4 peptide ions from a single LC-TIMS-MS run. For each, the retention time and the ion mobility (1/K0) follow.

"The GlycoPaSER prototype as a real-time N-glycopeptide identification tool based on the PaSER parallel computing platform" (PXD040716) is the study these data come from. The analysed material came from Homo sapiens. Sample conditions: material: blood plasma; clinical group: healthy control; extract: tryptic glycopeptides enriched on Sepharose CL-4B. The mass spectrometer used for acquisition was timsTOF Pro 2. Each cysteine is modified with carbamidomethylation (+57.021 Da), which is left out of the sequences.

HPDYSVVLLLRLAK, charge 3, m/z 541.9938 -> 1/K0 0.938, RT 12.9 min
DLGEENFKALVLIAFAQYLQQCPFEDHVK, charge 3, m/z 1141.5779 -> 1/K0 1.370, RT 16.1 min
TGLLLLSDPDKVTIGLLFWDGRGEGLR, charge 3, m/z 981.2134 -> 1/K0 1.286, RT 15.2 min
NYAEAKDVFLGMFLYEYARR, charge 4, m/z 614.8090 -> 1/K0 0.972, RT 14.1 min